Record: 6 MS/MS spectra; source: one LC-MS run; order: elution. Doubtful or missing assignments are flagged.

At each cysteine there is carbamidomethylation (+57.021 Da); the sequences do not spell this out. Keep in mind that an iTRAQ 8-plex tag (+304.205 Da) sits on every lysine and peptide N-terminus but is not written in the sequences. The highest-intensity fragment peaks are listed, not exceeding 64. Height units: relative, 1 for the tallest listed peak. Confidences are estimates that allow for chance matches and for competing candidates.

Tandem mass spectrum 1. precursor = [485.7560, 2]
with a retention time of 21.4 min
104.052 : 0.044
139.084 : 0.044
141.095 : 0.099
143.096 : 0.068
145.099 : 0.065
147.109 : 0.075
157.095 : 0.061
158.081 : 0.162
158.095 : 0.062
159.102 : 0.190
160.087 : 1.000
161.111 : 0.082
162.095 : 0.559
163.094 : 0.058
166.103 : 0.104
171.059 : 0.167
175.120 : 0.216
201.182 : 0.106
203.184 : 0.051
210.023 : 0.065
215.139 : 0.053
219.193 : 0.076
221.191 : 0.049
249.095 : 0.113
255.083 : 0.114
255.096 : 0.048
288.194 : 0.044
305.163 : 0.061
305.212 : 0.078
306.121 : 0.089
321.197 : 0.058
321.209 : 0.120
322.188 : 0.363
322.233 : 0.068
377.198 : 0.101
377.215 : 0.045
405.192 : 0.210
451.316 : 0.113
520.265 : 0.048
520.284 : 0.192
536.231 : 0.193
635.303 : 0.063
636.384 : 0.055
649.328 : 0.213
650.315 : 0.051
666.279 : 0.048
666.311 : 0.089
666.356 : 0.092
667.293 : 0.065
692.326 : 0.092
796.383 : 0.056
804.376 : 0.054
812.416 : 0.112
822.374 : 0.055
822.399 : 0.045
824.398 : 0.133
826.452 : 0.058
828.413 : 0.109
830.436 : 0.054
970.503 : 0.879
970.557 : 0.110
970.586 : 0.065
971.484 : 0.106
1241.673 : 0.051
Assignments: -
Sequence: unassigned

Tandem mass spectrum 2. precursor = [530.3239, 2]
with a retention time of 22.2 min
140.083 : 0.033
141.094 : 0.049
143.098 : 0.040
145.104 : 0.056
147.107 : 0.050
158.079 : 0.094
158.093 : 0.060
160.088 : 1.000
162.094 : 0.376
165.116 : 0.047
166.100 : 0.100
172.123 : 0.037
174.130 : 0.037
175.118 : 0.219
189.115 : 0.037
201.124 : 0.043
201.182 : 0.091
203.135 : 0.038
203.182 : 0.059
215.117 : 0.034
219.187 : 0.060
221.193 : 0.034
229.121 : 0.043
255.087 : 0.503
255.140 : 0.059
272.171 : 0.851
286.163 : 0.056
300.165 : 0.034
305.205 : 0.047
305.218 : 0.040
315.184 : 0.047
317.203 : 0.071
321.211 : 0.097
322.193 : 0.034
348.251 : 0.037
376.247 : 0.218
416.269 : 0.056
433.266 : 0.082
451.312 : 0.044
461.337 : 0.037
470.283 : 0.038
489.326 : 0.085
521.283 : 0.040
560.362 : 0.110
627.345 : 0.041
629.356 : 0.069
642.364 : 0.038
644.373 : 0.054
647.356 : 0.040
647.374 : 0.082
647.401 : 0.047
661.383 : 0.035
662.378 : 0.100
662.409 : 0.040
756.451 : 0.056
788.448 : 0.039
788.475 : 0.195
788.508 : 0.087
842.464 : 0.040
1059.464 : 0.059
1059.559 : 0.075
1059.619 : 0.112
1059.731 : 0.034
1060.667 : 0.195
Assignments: -
Sequence: not identified

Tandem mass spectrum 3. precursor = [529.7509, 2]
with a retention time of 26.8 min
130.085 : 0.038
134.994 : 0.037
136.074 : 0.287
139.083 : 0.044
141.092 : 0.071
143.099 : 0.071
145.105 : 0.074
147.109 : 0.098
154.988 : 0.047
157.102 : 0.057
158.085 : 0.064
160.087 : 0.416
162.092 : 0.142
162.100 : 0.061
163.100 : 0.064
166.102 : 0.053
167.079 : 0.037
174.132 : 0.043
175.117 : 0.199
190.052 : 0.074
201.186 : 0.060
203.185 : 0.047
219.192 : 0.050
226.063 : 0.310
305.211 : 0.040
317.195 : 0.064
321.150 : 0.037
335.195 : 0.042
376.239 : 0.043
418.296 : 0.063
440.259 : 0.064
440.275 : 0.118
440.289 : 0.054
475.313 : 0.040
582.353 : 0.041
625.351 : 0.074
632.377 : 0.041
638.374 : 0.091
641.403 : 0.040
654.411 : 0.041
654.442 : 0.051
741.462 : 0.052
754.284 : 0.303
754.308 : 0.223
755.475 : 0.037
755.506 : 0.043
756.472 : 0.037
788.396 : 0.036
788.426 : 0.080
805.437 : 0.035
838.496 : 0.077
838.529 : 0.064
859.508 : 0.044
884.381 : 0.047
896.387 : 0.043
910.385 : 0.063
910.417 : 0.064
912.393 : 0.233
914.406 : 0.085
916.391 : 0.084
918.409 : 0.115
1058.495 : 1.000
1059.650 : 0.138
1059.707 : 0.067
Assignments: -
Sequence: no confident match

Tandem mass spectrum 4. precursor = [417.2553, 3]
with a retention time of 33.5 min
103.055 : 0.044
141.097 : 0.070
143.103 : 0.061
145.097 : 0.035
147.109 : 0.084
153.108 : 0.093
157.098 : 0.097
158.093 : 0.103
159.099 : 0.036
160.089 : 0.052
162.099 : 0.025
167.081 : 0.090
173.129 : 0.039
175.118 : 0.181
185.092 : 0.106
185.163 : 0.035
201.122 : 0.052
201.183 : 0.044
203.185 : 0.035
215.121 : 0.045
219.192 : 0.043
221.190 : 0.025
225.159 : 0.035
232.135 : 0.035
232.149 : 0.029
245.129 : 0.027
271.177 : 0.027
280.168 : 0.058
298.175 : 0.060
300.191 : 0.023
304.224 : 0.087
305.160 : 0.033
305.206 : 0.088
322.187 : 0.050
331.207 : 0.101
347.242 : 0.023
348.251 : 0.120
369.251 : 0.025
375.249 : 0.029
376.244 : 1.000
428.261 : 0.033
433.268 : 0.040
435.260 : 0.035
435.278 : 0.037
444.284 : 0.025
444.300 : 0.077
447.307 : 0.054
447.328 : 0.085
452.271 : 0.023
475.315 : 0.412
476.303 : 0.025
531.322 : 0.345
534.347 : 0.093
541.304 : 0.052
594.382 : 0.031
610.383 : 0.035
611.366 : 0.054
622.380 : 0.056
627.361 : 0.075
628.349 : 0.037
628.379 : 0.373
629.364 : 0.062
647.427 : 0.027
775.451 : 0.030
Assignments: -
Sequence: no reliable match

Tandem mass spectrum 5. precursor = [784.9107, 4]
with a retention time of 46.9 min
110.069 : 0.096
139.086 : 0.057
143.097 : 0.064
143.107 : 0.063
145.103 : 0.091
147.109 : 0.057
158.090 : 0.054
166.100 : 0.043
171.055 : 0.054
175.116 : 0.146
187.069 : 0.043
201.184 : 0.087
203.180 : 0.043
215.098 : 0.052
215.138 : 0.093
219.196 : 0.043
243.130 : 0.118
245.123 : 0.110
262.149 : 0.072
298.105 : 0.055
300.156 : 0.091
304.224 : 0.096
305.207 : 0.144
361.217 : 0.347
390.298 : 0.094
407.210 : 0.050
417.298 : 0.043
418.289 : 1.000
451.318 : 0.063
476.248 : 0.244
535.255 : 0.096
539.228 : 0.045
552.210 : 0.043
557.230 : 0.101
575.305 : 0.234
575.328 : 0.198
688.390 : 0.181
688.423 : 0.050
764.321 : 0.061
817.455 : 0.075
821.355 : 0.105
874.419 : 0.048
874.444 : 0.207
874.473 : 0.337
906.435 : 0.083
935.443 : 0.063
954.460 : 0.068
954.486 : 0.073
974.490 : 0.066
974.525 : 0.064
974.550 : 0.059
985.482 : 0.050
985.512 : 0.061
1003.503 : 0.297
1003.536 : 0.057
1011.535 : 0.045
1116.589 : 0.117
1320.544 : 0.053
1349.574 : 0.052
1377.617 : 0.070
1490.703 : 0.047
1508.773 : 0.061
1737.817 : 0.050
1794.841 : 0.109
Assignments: -
Sequence: unknown

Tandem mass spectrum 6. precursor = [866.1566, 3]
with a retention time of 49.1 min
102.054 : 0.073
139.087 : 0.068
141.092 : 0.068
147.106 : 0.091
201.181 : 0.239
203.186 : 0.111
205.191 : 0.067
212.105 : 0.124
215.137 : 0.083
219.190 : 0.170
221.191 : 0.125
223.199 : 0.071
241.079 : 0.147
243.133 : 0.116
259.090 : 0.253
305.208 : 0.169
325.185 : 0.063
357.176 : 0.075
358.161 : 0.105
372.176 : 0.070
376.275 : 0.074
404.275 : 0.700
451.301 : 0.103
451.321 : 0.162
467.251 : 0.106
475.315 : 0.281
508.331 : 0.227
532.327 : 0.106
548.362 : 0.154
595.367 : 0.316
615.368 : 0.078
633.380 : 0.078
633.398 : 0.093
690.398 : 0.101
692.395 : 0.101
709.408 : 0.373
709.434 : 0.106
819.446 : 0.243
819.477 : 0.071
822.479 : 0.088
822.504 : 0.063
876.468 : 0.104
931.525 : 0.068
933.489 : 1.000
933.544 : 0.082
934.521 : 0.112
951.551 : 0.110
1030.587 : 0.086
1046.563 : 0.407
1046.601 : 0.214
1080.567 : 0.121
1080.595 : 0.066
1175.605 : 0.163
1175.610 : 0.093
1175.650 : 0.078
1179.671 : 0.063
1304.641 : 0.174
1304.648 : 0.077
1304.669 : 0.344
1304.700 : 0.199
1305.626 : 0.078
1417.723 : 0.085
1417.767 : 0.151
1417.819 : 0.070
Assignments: -
Sequence: unknown

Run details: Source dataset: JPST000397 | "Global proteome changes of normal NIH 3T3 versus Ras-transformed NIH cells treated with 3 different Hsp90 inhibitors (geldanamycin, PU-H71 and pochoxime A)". Sample origin: Mus musculus. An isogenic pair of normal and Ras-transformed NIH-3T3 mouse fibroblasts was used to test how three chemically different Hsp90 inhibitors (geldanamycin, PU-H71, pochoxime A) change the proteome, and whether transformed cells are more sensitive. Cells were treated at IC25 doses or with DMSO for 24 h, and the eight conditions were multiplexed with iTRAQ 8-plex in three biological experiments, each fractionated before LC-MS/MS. The sample: material: cultured fibroblast cells; time: 24 h treatment; medium: DMEM with 10% fetal bovine serum; mixed in run: normal NIH-3T3 and Ras-transformed NIH-3T3 cells treated with vehicle (DMSO), geldanamycin, PU-H71 or pochoxime A. enzyme=trypsin. The experiment used TripleTOF 5600 as its mass spectrometer.